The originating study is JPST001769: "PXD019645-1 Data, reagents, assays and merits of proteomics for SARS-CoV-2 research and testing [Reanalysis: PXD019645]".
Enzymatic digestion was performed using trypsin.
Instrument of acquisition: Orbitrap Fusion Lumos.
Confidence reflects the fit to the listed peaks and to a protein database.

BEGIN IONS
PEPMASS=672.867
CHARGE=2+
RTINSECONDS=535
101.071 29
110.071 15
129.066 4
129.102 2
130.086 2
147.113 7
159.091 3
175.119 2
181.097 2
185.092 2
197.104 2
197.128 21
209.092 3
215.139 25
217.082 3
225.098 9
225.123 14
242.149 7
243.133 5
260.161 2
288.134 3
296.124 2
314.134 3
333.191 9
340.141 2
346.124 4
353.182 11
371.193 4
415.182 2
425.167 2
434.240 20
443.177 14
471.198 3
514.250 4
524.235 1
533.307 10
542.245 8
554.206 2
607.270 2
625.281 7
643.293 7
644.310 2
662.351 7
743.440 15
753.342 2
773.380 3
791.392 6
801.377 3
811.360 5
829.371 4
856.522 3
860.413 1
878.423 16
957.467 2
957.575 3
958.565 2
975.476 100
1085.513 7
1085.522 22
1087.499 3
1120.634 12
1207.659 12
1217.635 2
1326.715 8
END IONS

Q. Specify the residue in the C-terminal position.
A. R, that is, arginine.

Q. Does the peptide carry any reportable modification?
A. No modifications to list.

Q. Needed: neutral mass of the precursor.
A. 1343.719 Da, from (m/z − 1.00728) × 2.

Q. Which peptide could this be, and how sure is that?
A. HSYTLPIASSIR - 99%

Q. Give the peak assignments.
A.
- y7, 743.440
- Imm-H, 110.071
- y11, 1207.659
- y10, 1120.634
- y5, 533.307
- b2, 225.098
- y8, 856.522
- b4-18, 471.198
- y9, 957.575
- y1, 175.119
- a2, 197.104

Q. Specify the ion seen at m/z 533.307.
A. What appears at m/z 533.307 is y5, namely the last 5 residues (ASSIR), charge 1+.

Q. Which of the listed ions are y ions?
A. y1, y5, y7, y8, y9, y10 and y11.